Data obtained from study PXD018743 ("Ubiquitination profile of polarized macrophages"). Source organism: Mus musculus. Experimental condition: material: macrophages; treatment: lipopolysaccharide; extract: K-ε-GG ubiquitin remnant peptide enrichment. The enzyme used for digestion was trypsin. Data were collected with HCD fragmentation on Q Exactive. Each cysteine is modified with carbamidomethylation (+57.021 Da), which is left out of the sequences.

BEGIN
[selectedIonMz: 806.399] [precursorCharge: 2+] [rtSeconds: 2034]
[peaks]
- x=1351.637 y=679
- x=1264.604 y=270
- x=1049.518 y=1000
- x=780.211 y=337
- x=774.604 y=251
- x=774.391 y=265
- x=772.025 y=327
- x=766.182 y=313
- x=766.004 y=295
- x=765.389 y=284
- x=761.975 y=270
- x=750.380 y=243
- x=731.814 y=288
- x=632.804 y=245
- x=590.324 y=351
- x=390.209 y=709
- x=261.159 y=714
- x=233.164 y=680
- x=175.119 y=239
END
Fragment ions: y1 +R at 175.119, y3 +SQ at 390.209, y5 +SI at 590.324, y8 +GCK[GG] at 1049.518, y10 +SQ at 1264.604, y10²⁺ at 632.804, y11 +S at 1351.637, b2 +LF at 261.159, a2 at 233.164
Likeliest peptide: LFSSQGCK[GG]SISQR
Match confidence: very strong
Lower-ranked matches: none in contention
Molecular formula: C66H110N22O23S
Monoisotopic mass: 1610.7835 Da
Share of listed intensity explained: 63%
Backbone bonds with an ion: 6 of 12
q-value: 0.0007
Protein match: Torsin-3A (Tor3a, Q9ER38)
Species: Mus musculus
Residues whose order the peaks leave open: L1-F2, S4-Q5, G6-K8, S9-I10, S11-Q12